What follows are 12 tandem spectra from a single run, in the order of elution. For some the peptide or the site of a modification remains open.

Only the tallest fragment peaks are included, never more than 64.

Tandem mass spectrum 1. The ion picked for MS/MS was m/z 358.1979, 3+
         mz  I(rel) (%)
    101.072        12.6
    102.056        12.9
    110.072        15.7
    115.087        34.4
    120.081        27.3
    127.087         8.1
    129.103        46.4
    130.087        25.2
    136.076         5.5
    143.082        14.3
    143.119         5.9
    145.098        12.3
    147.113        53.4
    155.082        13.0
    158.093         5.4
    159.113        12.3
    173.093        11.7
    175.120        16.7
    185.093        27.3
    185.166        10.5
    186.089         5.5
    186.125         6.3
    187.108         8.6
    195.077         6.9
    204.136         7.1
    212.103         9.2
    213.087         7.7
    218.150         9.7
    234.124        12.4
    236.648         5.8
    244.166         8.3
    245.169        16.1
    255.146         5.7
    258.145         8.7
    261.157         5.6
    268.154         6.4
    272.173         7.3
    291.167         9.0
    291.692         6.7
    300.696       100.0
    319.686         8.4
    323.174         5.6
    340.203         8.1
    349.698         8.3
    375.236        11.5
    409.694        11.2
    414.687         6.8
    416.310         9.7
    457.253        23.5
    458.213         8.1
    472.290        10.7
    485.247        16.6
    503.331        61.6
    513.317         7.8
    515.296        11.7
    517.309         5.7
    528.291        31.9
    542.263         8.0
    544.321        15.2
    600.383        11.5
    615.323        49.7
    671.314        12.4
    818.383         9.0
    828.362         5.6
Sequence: ARQELQEAK (confidence 90%)
Monoisotopic mass: 1071.5673 Da
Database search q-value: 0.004
From protein: Nuclear mitotic apparatus protein 1 (NUMA1, Q14980)
Residues the ladder does not order: A1-E4, L5-E7
Interpreted peaks:
| m/z | ion |
|---|---|
| 101.072 | Q immonium |
| 102.056 | E immonium |
| 129.103 | y1-H2O |
| 130.087 | y1-NH3 |
| 147.113 | y1 |
| 218.150 | y2 |
| 234.124 | b4-H2O^2 |
| 457.253 | a4 |
| 485.247 | b4 |

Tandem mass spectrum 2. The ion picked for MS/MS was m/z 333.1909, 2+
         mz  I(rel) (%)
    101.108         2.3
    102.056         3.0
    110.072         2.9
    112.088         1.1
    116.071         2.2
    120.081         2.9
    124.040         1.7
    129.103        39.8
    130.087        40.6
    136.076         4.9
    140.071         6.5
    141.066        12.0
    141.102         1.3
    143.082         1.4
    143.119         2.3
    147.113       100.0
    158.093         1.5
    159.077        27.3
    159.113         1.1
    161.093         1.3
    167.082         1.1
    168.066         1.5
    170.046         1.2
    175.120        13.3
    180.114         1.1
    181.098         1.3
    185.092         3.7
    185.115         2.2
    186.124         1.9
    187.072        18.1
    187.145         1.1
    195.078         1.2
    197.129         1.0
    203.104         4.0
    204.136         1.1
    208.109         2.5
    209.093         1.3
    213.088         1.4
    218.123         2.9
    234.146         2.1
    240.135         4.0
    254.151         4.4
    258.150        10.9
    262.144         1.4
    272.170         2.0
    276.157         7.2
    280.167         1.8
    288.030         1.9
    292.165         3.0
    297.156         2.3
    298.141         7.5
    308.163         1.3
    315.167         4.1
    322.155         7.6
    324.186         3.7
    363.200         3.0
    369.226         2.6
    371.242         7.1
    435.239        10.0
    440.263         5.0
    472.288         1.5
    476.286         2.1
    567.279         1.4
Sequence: APGAPPR (confidence 65%) or PGAAPPR (confidence 15%) or PAGAPPR (confidence 10%)
Interpreted peaks, assuming the first:
| m/z | ion |
|---|---|
| 112.088 | R-NH3 immonium |
| 141.102 | a2 |
| 158.093 | y1-NH3 |
| 175.120 | y1 |
| 208.109 | b3-H2O |
| 272.170 | y2 |
| 297.156 | b4 |
| 324.186 | precursor-H2O^2 |
| 369.226 | y3 |
| 440.263 | y4 |

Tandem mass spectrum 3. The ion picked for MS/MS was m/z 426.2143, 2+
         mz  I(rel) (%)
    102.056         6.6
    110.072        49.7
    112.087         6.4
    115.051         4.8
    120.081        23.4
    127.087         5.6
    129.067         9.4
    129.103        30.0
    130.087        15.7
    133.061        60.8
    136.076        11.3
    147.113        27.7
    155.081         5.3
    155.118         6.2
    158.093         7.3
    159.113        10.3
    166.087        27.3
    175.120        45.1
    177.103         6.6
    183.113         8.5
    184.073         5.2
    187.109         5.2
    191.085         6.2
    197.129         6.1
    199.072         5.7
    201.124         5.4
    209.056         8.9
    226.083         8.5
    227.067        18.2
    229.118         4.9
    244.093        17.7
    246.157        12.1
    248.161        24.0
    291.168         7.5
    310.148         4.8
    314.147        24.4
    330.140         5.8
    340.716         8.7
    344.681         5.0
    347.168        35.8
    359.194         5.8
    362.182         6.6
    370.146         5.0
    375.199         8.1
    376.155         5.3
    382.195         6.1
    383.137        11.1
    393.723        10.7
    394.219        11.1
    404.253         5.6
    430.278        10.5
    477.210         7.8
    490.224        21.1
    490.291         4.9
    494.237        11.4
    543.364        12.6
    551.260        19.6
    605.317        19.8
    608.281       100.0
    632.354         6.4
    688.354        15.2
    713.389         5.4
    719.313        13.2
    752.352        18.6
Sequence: VM(ox)DLETK (confidence 90%)
Monoisotopic mass: 850.4106 Da
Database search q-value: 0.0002
From protein: NHL repeat-containing protein 2 (NHLRC2, Q8NBF2)
Residues the ladder does not order: L4-E5
Interpreted peaks:
| m/z | ion |
|---|---|
| 102.056 | E immonium |
| 129.103 | y1-H2O |
| 130.087 | y1-NH3 |
| 147.113 | y1 |
| 183.113 | b2-CH4SO |
| 248.161 | y2 |
| 359.194 | y3-H2O |
| 490.291 | y4 |
| 605.317 | y5 |
| 688.354 | y6-CH4SO |
| 752.352 | y6 |

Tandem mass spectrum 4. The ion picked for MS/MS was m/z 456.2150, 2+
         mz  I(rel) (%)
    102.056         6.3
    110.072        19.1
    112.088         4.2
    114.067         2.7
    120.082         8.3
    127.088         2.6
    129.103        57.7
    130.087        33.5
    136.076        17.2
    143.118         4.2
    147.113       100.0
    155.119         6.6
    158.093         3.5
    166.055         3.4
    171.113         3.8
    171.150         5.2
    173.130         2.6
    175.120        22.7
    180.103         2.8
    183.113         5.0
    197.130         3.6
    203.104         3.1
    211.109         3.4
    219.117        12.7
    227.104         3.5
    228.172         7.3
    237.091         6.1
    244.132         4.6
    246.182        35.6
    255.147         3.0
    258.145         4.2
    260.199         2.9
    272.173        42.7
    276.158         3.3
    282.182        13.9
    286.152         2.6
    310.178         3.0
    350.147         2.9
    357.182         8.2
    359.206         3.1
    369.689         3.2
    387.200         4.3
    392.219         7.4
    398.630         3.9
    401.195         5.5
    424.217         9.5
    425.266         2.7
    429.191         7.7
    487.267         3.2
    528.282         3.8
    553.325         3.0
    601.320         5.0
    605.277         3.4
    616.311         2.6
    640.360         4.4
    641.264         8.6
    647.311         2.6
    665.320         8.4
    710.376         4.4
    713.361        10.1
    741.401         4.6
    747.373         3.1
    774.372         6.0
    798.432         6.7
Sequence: M(ox)VEM(ox)LEK (confidence 98%)
Monoisotopic mass: 910.4140 Da
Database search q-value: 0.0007
From protein: p21-activated protein kinase-interacting protein 1 (PAK1IP1, Q9NWT1)
Residues the ladder does not order: M1-V2, E3-L5
Interpreted peaks:
| m/z | ion |
|---|---|
| 102.056 | E immonium |
| 129.103 | y1-H2O |
| 130.087 | y1-NH3 |
| 147.113 | y1 |
| 183.113 | b2-CH4SO |
| 219.117 | a2 |
| 258.145 | y2-H2O |
| 276.158 | y2 |
| 424.217 | precursor-CH4SO^2 |
| 601.320 | y5-CH4SO |
| 647.311 | y5-H2O |
| 665.320 | y5 |
| 747.373 | y6-NH3 |

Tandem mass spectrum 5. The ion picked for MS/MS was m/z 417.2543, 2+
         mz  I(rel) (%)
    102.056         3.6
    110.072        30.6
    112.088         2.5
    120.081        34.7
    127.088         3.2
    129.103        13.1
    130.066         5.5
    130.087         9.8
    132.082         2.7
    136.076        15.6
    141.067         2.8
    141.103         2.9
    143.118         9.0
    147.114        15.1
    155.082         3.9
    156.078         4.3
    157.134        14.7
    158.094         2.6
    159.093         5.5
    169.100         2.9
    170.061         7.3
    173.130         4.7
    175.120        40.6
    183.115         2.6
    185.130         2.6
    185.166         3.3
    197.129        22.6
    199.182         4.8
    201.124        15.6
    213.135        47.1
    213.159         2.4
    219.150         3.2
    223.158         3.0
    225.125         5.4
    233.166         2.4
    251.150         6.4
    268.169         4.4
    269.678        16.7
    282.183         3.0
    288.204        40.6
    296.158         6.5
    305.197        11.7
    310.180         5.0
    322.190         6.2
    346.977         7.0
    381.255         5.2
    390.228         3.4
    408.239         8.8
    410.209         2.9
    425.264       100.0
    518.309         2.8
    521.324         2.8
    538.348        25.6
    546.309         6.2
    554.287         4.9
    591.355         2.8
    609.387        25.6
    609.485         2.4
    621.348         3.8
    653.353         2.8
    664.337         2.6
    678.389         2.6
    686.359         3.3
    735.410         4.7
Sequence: (pyro)-QLAIHLR (confidence 99%)
Monoisotopic mass: 832.4919 Da
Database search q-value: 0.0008
From protein: Nucleolar complex protein 2 homolog (NOC2L, Q9Y3T9)
Residues the ladder does not order: Q1-L2
Interpreted peaks:
| m/z | ion |
|---|---|
| 110.072 | H immonium |
| 112.088 | R-NH3 immonium |
| 157.134 | internal-LA-CO |
| 158.094 | y1-NH3 |
| 175.120 | y1 |
| 185.130 | internal-LA |
| 197.129 | a2 |
| 223.158 | internal-IH-CO |
| 225.125 | b2 |
| 251.150 | internal-IH |
| 268.169 | a3 |
| 269.678 | y4^2 |
| 288.204 | y2 |
| 296.158 | b3 |
| 305.197 | y5^2 |
| 322.190 | internal-AIH |
| 408.239 | y3-NH3 |
| 425.264 | y3 |
| 518.309 | a5 |
| 521.324 | y4-NH3 |
| 538.348 | y4 |
| 546.309 | b5 |
| 609.387 | y5 |

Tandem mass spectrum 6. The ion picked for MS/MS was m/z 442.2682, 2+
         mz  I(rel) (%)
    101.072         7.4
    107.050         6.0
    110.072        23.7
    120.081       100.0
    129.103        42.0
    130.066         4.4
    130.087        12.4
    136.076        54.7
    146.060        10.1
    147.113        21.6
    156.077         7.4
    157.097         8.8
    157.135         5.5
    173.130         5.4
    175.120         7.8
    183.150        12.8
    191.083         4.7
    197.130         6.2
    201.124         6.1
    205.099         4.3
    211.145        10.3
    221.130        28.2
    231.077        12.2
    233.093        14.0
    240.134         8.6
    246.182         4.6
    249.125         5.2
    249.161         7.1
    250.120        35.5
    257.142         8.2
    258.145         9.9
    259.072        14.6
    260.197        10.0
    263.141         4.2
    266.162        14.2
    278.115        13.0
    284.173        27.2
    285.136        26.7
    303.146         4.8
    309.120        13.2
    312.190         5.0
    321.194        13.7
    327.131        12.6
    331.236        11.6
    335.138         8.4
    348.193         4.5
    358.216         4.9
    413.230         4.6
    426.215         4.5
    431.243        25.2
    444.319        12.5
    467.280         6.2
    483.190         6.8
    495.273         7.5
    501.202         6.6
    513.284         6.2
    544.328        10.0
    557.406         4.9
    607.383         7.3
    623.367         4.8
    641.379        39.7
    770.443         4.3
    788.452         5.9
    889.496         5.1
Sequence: (pyro)-QSQLLALK (confidence 90%)
Monoisotopic mass: 882.5175 Da
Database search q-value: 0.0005
From protein: CDK5 regulatory subunit-associated protein 3 (CDK5RAP3, Q96JB5)
Residues the ladder does not order: Q1-Q3
Interpreted peaks:
| m/z | ion |
|---|---|
| 101.072 | Q immonium |
| 129.103 | y1-H2O |
| 130.087 | y1-NH3 |
| 147.113 | y1 |
| 260.197 | y2 |
| 309.120 | b3-H2O |
| 327.131 | b3 |
| 331.236 | y3 |
| 444.319 | y4 |
| 557.406 | y5 |
Probable co-eluting peptide: NYGVTFPIFHK, 3+, precursor 441.57. Ions: b2 278.115, y2 284.173, b3 335.138, y3 431.243, y4 544.328, y5 641.379, y6 788.452, y7 889.496

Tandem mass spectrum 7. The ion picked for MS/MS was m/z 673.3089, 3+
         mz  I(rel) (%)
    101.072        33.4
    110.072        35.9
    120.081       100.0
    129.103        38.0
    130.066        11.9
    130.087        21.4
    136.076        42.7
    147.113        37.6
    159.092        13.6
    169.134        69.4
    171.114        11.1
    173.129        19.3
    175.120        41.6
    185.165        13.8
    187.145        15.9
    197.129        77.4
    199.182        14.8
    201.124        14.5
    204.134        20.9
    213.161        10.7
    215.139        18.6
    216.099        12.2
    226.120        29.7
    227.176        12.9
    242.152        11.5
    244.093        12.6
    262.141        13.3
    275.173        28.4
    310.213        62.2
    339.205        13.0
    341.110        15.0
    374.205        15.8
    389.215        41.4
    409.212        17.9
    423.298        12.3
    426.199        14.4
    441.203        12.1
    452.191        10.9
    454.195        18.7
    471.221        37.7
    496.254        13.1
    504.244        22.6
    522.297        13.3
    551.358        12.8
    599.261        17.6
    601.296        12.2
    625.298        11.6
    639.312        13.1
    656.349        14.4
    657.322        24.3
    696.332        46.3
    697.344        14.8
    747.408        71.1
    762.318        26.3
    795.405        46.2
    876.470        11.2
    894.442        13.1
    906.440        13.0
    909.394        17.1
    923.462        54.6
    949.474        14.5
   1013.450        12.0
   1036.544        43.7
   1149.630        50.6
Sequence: DQAHFYFSQM(ox)PQIFDK (confidence 99%)
Monoisotopic mass: 2016.9040 Da
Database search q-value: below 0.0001
From protein: Cdc42-interacting protein 4 (TRIP10, Q15642)
Residues the ladder does not order: D1-Q2, A3-H4, S8-Q9, P11-Q12
Interpreted peaks:
| m/z | ion |
|---|---|
| 101.072 | Q immonium |
| 110.072 | H immonium |
| 120.081 | F immonium |
| 129.103 | y1-H2O |
| 130.087 | y1-NH3 |
| 136.076 | Y immonium |
| 147.113 | y1 |
| 216.099 | a2 |
| 244.093 | b2 |
| 262.141 | y2 |
| 339.205 | internal-PQI |
| 374.205 | y6^2 |
| 409.212 | y3 |
| 452.191 | b4 |
| 504.244 | internal-QIFD |
| 522.297 | y4 |
| 599.261 | b5 |
| 601.296 | internal-PQIFD |
| 747.408 | y6 |
| 762.318 | b6 |
| 894.442 | y7 |
| 909.394 | b7 |

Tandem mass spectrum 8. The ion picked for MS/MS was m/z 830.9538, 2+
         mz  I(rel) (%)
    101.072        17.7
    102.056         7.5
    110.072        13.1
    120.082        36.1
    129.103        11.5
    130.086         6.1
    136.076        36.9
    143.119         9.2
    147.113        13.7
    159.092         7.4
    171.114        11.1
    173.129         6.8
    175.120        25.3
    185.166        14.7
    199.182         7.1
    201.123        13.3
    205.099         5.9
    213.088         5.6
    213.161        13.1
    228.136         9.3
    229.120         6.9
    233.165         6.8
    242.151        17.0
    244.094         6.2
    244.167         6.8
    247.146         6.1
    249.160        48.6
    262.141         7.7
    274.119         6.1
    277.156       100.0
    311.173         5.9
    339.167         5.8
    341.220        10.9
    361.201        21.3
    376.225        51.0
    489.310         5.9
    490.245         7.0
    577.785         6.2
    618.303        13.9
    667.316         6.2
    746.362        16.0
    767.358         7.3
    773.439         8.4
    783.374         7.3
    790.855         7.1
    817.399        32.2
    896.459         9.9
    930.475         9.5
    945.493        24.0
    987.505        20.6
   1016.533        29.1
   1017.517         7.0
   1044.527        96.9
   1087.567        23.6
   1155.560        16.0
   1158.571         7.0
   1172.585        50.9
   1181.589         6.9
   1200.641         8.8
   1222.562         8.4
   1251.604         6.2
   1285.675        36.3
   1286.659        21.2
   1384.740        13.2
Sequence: LYVLQGGLAQQEWR (confidence 90%)
Monoisotopic mass: 1659.8733 Da
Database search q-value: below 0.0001
From protein: Proteasome activator complex subunit 4 (PSME4, Q14997)
Residues the ladder does not order: L1-Y2
Interpreted peaks:
| m/z | ion |
|---|---|
| 101.072 | Q immonium |
| 102.056 | E immonium |
| 136.076 | Y immonium |
| 143.119 | internal-GL-CO |
| 159.092 | W immonium |
| 171.114 | internal-GL |
| 175.120 | y1 |
| 185.166 | internal-VL-CO |
| 213.161 | internal-VL |
| 228.136 | internal-GGL |
| 242.151 | internal-LQ |
| 249.160 | a2 |
| 277.156 | b2 |
| 341.220 | internal-VLQ |
| 361.201 | y2 |
| 376.225 | b3 |
| 489.310 | b4 |
| 490.245 | y3 |
| 618.303 | y4 |
| 746.362 | y5 |
| 817.399 | y6 |
| 930.475 | y7 |
| 987.505 | y8 |
| 1044.527 | y9 |
| 1155.560 | y10-NH3 |
| 1172.585 | y10 |
| 1285.675 | y11 |
| 1384.740 | y12 |

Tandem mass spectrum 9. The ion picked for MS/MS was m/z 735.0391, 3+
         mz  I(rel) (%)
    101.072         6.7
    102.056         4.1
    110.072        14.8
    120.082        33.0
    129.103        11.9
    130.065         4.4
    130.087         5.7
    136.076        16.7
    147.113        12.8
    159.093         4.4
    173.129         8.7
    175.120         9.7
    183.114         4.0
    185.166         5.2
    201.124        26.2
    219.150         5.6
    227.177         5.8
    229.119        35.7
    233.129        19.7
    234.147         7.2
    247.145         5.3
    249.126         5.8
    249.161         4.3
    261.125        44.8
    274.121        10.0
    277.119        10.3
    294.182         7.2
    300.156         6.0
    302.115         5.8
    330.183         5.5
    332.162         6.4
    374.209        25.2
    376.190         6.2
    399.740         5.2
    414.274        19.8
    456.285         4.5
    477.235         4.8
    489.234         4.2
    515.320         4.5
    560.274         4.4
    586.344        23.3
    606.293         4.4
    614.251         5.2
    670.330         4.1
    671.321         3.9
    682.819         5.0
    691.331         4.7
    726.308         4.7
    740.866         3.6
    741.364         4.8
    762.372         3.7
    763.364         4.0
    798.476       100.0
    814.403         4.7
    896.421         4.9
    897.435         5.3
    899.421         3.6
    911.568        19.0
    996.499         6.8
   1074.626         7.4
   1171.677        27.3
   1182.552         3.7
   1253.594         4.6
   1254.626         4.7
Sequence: VTFEVFVQADAPHGVAWDSK (confidence 99%)
Monoisotopic mass: 2202.0746 Da
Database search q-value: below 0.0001
From protein: Ubiquitin carboxyl-terminal hydrolase 7 (USP7, Q93009)
Residues the ladder does not order: V1-T2, F3-E4, D10-A11, G14-V15, A16-D18
Interpreted peaks:
| m/z | ion |
|---|---|
| 101.072 | Q immonium |
| 102.056 | E immonium |
| 110.072 | H immonium |
| 120.082 | F immonium |
| 129.103 | y1-H2O |
| 130.087 | y1-NH3 |
| 147.113 | y1 |
| 159.093 | W immonium |
| 173.129 | a2 |
| 183.114 | b2-H2O |
| 201.124 | b2 |
| 234.147 | y2 |
| 330.183 | b3-H2O |
| 376.190 | internal-FEV |
| 477.235 | b4 |
| 606.293 | y5 |
| 682.819 | y13-NH3^2 |
| 691.331 | y13^2 |
| 740.866 | y14^2 |
| 741.364 | b14-NH3^2 |
| 762.372 | y7 |
| 814.403 | y15^2 |
| 899.421 | y8 |
| 996.499 | y9 |
| 1182.552 | y11 |
| 1253.594 | y12 |
Probable co-eluting peptide: DLAPYLPSVTPGLK, 2+, precursor 735.92. Ions: b2 229.119, b3 300.156, y4 414.274, y5 515.320, b5 560.274, y8 798.476, y10 1074.626, y11 1171.677

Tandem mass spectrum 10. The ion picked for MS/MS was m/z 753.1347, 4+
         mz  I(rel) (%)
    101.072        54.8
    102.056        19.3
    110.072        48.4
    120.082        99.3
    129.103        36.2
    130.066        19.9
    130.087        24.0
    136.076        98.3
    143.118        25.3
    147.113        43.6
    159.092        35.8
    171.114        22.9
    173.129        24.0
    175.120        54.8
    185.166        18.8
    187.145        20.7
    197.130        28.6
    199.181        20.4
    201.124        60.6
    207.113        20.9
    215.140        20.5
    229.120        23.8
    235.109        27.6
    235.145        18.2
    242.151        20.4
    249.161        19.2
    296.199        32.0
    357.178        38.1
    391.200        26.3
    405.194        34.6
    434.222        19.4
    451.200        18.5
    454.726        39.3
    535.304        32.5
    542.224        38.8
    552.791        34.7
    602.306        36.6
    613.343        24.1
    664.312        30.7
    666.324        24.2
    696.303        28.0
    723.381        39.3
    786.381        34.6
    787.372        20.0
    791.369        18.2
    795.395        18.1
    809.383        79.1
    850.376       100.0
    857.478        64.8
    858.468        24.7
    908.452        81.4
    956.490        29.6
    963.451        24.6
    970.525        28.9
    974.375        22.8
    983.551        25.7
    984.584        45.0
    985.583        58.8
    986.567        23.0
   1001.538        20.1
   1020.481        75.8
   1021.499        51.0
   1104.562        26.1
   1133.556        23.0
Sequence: SHSTEPGLVLTLGQGDVGQLGLGENVM(ox)ER (confidence 90%)
Monoisotopic mass: 3008.4873 Da
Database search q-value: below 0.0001
From protein: Regulator of chromosome condensation (RCC1, P18754)
Residues the ladder does not order: S1-E5, P6-G7, L10-Q14, G15-L20, G23-E24, N25-V26, M27-E28
Interpreted peaks:
| m/z | ion |
|---|---|
| 101.072 | Q immonium |
| 102.056 | E immonium |
| 110.072 | H immonium |
| 175.120 | y1 |
| 357.178 | internal-GLGE |
| 405.194 | b8^2 |
| 451.200 | y3 |
| 454.726 | b9^2 |
| 542.224 | b5 |
| 552.791 | b11-H2O^2 |
| 664.312 | y5 |
| 696.303 | b7 |
| 786.381 | y15-H2O^2 |
| 791.369 | b8-H2O |
| 795.395 | y15^2 |
| 809.383 | b8 |
| 850.376 | y7 |
| 908.452 | b9 |
| 956.490 | y9-CH4SO |
| 963.451 | y8 |
| 1020.481 | y9 |

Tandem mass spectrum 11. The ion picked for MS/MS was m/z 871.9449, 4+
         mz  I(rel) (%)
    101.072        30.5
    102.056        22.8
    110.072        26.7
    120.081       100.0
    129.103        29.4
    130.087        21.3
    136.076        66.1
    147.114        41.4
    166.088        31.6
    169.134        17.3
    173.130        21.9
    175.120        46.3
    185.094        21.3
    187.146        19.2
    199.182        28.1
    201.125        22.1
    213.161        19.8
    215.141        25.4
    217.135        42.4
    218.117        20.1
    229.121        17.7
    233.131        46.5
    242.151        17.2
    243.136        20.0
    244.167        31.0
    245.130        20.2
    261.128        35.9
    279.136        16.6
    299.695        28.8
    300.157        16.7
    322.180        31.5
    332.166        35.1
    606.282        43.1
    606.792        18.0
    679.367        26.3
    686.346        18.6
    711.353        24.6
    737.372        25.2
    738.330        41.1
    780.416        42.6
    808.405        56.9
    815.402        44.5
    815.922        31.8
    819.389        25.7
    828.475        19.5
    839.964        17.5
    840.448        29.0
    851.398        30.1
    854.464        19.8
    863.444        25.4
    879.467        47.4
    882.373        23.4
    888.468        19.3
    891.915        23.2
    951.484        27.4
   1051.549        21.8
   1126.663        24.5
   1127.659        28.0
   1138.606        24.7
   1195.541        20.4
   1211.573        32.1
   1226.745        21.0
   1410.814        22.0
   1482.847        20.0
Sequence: (pyro)-QIPFPSGTPLHANSM(ox)VSENVIQSTAVTTVSSGTK (confidence 60%) or something unlisted (confidence 40%)
Interpreted peaks:
| m/z | ion |
|---|---|
| 101.072 | Q immonium |
| 102.056 | E immonium |
| 110.072 | H immonium |
| 120.081 | F immonium |
| 129.103 | y1-H2O |
| 130.087 | y1-NH3 |
| 147.114 | y1 |
| 322.180 | b3 |
| 679.367 | y7 |
| 780.416 | y8 |
| 879.467 | y9 |
| 1051.549 | y11 |
| 1138.606 | y12 |

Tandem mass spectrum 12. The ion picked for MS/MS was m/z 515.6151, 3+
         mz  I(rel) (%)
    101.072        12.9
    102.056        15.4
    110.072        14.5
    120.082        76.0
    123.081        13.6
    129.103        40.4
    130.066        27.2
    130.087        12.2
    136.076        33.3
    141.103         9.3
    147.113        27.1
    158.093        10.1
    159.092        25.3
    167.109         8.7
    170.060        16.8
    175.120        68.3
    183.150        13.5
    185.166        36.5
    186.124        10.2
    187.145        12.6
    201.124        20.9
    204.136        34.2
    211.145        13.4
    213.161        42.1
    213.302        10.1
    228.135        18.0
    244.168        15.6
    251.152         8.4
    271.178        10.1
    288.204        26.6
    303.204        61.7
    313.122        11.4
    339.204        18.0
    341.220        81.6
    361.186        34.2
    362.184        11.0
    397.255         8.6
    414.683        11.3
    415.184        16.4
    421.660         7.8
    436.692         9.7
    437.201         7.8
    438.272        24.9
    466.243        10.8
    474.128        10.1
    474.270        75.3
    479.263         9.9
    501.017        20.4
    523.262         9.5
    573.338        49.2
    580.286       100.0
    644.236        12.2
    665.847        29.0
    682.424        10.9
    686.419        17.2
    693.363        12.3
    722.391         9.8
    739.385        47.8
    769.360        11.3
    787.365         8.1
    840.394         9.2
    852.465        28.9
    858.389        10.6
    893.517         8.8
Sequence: M(ox)LHLLDIIGGSFGR (confidence 90%) or EWTLEAGALVLADR with an M+1 precursor (confidence 5%)
Monoisotopic mass: 1543.8181 Da
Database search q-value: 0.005
From protein: Cytoplasmic dynein 2 heavy chain 1 (DYNC2H1, Q8NCM8)
Residues the ladder does not order: M1-D6, S11-G13
Interpreted peaks, assuming the first:
| m/z | ion |
|---|---|
| 110.072 | H immonium |
| 120.082 | F immonium |
| 158.093 | y1-NH3 |
| 175.120 | y1 |
| 228.135 | internal-IGG |
| 341.220 | internal-IIGG |
| 361.186 | b6-H2O^2 |
| 362.184 | y3-NH3 |
| 466.243 | y4 |
| 474.270 | b8-H2O^2 |
| 479.263 | internal-HLLD |
| 523.262 | y5 |
| 580.286 | y6 |
| 693.363 | y7 |
| 739.385 | b6 |
| 852.465 | b7 |

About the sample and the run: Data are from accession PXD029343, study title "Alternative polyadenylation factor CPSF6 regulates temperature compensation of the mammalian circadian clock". The biological source of the sample is Homo sapiens. The sample: strain: U-2 OS; material: cells. The proteins underwent trypsin digestion. Run on Q Exactive HF, fragmented with HCD.